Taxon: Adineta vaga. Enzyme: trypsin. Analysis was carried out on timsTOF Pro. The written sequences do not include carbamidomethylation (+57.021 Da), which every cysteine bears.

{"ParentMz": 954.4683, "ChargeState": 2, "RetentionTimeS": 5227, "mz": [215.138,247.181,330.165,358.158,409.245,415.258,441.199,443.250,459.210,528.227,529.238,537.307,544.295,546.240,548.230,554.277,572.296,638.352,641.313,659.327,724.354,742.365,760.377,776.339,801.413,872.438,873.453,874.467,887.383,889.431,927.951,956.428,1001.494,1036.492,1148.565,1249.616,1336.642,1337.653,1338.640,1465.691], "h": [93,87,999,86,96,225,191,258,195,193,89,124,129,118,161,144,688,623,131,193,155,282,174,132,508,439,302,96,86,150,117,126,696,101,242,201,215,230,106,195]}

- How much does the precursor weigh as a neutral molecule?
  1906.922 Da, where the mass equals 2 times (m/z − 1.00728).

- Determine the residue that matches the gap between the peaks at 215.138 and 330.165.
  Measured gap 115.027 versus residue mass 115.027: a match to aspartate (D).

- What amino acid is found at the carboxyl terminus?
  Lysine (K)

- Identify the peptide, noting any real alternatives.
  TIDIESTFEAYTQYVK
P(correct): 99%

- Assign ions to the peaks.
  215.138 (b2); 330.165 (b3); 409.245 (y3); 415.258 (a4); 443.250 (b4); 537.307 (y4); 544.295 (a5); 554.277 (b5-H2O); 572.296 (b5); 638.352 (y5); 641.313 (b6-H2O); 659.327 (b6); 724.354 (y12-H2O^2); 742.365 (b7-H2O); 760.377 (b7); 801.413 (y6); 872.438 (y7); 889.431 (b8-H2O); 1001.494 (y8); 1036.492 (b9); 1148.565 (y9); 1249.616 (y10); 1336.642 (y11); 1337.653 (y11+i); 1465.691 (y12)

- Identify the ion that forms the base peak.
  The peak at m/z 330.165 belongs to b3, i.e. the first 3 residues (TID), charge 1+.

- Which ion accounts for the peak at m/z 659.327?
  The peak at m/z 659.327 is the ion b6, which here means the first 6 residues (TIDIES), charge 1+.

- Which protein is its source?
  dihydroxy-acid dehydratase (IlvD, A0A4Y5R903), residues 166 to 181.

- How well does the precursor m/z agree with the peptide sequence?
  The mass error is +1.1 ppm, as the calculated m/z is 954.4673.